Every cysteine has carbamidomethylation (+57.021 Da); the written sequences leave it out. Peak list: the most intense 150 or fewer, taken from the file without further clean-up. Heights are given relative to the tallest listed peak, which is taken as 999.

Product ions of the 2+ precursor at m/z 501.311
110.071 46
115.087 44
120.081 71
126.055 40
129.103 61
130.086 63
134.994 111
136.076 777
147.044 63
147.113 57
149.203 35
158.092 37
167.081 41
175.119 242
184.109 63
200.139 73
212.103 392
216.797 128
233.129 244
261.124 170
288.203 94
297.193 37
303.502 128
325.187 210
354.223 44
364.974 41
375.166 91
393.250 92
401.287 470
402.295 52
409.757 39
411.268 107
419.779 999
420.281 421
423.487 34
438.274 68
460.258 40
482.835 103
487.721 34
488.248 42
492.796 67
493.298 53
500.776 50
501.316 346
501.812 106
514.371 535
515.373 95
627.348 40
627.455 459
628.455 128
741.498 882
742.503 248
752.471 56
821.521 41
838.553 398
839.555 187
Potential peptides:
  YPNLILLR (prob. 99%)
Modified residues: none; Chemical formula: C48H80N12O11; Theoretical neutral mass: 1000.6070 Da; Intensity explained: 79%; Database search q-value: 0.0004
Ion assignments: y7++ 419.779; y6 741.498; Imm-Y 136.076; y4 514.371; y3 401.287; y5 627.455; y7++ 13C 420.281; y7 838.553; int PN 212.103; y6 13C 742.503; a2 233.129; y1 175.119; int PNL 325.187; y7 13C 839.555; b2 261.124; y5 13C 628.455; y7-NH3++ 411.268; y4 13C 515.373; y2 288.203; b3 375.166; int PNLI 438.274; p-NH3++ 492.796; int PN-CO 184.109; p-NH3++ 13C 493.298; b4 488.248; y7-NH3 821.521; a4 460.258; y1-NH3 158.092

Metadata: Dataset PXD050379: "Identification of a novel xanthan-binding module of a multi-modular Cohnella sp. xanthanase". Organism(s): Cohnella sp. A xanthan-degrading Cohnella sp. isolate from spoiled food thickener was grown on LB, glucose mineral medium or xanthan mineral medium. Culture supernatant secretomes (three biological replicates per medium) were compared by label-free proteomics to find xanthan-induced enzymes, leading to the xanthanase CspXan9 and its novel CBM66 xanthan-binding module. Experimental condition: strain: 56 VKM B-36720; genome: JAZDQE000000000; material: culture supernatant (secretome); extract: in-gel tryptic digest. The proteins were cleaved with trypsin. Which instrument and fragmentation? Q Exactive HF and HCD.